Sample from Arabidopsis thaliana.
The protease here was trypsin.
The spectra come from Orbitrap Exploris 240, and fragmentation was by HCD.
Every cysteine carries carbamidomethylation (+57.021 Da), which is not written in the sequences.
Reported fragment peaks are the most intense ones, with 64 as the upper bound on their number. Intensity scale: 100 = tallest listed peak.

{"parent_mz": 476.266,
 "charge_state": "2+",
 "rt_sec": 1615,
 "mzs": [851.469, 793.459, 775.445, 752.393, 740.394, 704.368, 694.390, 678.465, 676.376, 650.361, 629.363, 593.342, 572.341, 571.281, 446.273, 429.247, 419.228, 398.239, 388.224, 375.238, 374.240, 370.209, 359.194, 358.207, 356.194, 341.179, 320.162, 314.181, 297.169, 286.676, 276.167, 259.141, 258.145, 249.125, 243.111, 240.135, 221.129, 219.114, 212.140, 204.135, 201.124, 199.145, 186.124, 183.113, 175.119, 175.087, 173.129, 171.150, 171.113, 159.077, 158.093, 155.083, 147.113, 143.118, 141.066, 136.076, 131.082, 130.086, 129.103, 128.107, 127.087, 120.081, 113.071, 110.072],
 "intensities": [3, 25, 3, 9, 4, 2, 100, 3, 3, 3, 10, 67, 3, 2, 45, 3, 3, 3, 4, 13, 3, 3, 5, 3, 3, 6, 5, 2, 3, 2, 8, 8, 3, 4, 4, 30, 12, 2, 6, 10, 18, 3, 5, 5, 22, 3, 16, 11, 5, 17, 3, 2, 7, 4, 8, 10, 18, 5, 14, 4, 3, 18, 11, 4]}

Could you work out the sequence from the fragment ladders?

The 2+ precursor at m/z 476.266 corresponds to a neutral mass of 950.517 Da.

y series, C-terminal end first, starting from the mass of water plus a proton (19.018):
y1 175.119: +156.101 = R
y2 276.167: +101.048 = T
y3 375.238: +99.071 = V
y4 446.273: +71.035 = A
y5 593.342: +147.069 = F
y6 694.390: +101.048 = T
y7 793.459: +99.069 = V
Going from the last y ion to the whole peptide (MH+): 158.07 = a gap that could be A + S, or G + T

b series, N-terminal residue first, counted from a proton (1.007):
b2 159.077: +158.070 = a gap that could be A + S, or G + T
b3 258.145: +99.068 = V
b4 359.194: +101.049 = T

That gives [gap 158.070]VTFAVTR; these steps do not settle the rest.

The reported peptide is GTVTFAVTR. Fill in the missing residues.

GT weighs 158.069, for the gap of 158.070.
Peptide mass: 950.519 Da (calculated).

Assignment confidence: near certain
Fragment annotation: 120.081 F immonium, 131.082 a2, 141.066 b2-H2O, 143.118 int(AV-CO), 158.093 y1-NH3, 159.077 b2, 171.113 int(AV), 173.129 int(TV-CO), 175.119 y1, 183.113 int(TV-H2O), 201.124 int(TV), 219.114 int(FA), 221.129 int(TF-CO), 240.135 b3-H2O, 249.125 int(TF), 258.145 b3, 259.141 y2-NH3, 276.167 y2, 320.162 int(TFA), 341.179 b4-H2O, 358.207 y3-NH3, 359.194 b4, 375.238 y3, 388.224 y7-H2O++, 419.228 int(VTFA), 429.247 y4-NH3, 446.273 y4, 593.342 y5, 694.390 y6, 775.445 y7-H2O, 793.459 y7